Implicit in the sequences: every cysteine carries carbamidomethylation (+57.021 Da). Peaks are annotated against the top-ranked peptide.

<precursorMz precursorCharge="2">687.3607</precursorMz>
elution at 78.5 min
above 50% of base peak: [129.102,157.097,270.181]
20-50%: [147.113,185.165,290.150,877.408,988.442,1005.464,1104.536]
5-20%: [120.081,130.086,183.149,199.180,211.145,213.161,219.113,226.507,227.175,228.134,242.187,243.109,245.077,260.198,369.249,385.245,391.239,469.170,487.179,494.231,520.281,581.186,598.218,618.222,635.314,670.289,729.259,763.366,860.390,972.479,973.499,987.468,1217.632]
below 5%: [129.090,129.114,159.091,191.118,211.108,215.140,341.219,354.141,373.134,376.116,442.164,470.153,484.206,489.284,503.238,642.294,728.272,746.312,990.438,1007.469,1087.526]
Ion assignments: y1 = 147.11, y2 = 260.20, y3 = 391.24, y4 = 520.28, y5 = 635.31, y6 = 763.37, y7 = 877.41, y8 = 1005.46, y8(2+) = 503.24, y9 = 1104.54, y10 = 1217.63, b1 = 157.10, b2 = 270.18, b3 = 369.25, y1-NH3 = 130.09, y7-NH3 = 860.39, y8-NH3 = 988.44, y8-H2O(2+) = 494.23, a1 = 129.10, a2 = 242.19, internal LV-CO = 185.17, internal LV = 213.16, internal VQ = 228.13, internal QN = 243.11, internal DE = 245.08, internal LVQ = 341.22, internal QDE = 373.13, internal DEM = 376.12, internal NQDE = 487.18
Call: (+43.01)-LLVQNQDEMIK - 90%
Modified residues: carbamylation on the N-terminus; Mass error: +3.5 ppm; Explained intensity: 71%; Bonds covered: 10 of 10; Precursor neutral mass: 1372.707 Da; Order not shown by the fragments: none

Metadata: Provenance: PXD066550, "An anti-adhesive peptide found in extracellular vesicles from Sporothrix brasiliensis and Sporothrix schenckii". The sample was obtained from Sporothrix sp. The sample was digested using trypsin. Acquired on Orbitrap Exploris 480 with HCD.